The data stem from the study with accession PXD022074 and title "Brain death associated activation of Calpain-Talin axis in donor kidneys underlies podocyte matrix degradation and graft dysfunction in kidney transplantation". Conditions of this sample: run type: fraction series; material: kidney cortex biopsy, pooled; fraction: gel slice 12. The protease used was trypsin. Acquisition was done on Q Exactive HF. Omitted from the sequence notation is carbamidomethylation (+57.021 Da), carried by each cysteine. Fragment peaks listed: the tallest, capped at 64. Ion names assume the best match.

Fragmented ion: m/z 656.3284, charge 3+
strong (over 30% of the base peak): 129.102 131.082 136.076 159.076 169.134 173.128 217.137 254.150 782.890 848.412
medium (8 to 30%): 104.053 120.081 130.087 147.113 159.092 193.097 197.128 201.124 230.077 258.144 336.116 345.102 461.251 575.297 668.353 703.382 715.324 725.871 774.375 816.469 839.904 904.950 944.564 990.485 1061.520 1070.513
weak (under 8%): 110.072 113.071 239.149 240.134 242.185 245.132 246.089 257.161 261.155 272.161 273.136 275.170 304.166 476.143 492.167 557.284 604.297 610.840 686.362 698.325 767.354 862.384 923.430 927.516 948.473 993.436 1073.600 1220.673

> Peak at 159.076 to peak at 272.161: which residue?
The two peaks differ by 113.085; this matches leucine or isoleucine (L/I), residue mass 113.084.

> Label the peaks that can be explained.
y1 147.113
y2 275.170
y3 461.251
y4 575.297
y5 703.382
y6 816.469
y7 944.564
y8 1073.600
y9 1220.673
y9 2+ 610.840
y10 2+ 668.353
y11 2+ 725.871
y12 2+ 782.890
y13 2+ 848.412
y14 2+ 904.950
y15 2+ 948.473
b2 159.076
b3 272.161
y1-H2O 129.102
y1-NH3 130.087
y2-H2O 257.161
y2-NH3 258.144
y4-H2O 557.284
y5-NH3 686.362
y12-NH3 2+ 774.375
y13-NH3 2+ 839.904
b3-H2O 254.150
a2 131.082
internal SL-CO 173.128
internal SL 201.124
internal LM-CO 217.137
internal ND 230.077
internal KI 242.185
internal LM 245.132
internal MN 246.089
internal NDD 345.102
internal MNDD 476.143
imm(M) 104.053
imm(F) 120.081
imm(W) 159.092

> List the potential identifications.
ASLMNDDFEKIKNWQK, 0.99

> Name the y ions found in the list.
y1, y2, y3, y4, y5, y6, y7, y8, y9, y10, y11, y12, y13, y14 and y15.

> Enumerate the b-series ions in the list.
b2 and b3.

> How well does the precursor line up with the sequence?
That is an error of +0.8 ppm, since the calculated m/z is 656.3279.

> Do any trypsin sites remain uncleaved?
Total missed: 2 (after K10 and K12).